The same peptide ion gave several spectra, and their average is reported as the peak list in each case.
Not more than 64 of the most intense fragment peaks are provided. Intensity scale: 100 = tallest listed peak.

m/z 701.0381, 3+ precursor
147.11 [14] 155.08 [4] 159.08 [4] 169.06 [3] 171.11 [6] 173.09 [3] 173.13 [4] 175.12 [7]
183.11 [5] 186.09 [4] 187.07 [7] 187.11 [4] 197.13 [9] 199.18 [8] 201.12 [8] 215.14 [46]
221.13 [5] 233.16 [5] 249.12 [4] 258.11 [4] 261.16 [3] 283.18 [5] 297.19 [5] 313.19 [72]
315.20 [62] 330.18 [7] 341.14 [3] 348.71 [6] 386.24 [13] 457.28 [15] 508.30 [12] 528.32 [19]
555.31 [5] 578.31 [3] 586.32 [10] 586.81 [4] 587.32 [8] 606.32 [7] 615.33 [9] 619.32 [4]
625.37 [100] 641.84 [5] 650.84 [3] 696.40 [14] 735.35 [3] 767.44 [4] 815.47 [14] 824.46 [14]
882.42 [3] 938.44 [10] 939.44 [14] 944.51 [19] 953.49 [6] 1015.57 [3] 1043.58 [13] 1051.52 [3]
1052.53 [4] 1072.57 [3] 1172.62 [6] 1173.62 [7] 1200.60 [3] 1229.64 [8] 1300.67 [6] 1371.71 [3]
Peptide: TGS[Carbamidomethyl]LIMIFEVEGAAPAAAPAK
ID confidence: high
Modifications: carbamidomethylation on S3 | Calculated monoisotopic mass: 2100.0925 Da | Share of listed intensity explained: 54% | Bonds covered: 10 of 20 | Protein match: Dihydrolipoyllysine-residue acetyltransferase component of pyruvate dehydrogenase complex (aceF, P06959) | Residues: 271-291 | Order taken from the database: T1-G2, S3-E11, P19-A20
Assignments: 147.11 y(1), 159.08 b(2), 169.06 int(EG-18), 187.07 int(EG), 201.12 y(2)-17, 233.16 int(IF-28), 258.11 int(EGA), 261.16 int(IF), 297.19 y(3)-18, 313.19 y(7)^2, 315.20 y(3), 348.71 y(8)^2, 386.24 y(4), 457.28 y(5), 528.32 y(6), 625.37 y(7), 696.40 y(8), 767.44 y(9), 824.46 y(10)

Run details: Organism(s): Escherichia coli. Ions fragmented via HCD.